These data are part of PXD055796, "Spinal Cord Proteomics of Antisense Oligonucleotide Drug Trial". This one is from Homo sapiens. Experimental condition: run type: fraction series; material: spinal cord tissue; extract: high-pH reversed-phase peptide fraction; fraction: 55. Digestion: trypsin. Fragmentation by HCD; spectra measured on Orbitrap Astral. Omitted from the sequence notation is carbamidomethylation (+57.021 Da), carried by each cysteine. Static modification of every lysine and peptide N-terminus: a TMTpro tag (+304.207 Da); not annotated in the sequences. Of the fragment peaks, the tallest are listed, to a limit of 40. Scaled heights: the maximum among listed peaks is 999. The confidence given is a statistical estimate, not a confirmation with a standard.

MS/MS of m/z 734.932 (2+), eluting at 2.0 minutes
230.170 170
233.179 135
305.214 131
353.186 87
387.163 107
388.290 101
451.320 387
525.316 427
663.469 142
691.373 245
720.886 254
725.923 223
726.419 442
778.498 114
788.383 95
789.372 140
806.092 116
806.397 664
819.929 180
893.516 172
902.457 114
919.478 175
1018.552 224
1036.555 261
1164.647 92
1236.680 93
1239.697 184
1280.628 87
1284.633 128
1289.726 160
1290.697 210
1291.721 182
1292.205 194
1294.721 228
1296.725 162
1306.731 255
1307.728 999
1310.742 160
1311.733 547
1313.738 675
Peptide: DRDDIVK
ID confidence: near certain, 99%
Could also be: none close
PTMs: only the fixed ones
Molecular formula: C51[13C]14H111N13[15N]4O20
Monoisotopic mass: 1467.8542 Da
Bonds covered: 6 of 6
Protein's organism: Homo sapiens
Precursor neutral mass: 1467.849 Da
Order not shown by the fragments: none
Annotated peaks: 305.214: intact tag; 387.163: int(RDD); 451.320: y1; 525.316: y6 2+; 663.469: y3; 691.373: b3; 725.923: precursor-H2O 2+; 726.419: precursor-NH3 2+; 778.498: y4; 788.383: b4-H2O; 789.372: b4-NH3; 806.397: b4; 893.516: y5; 902.457: b5-NH3; 919.478: b5; 1018.552: b6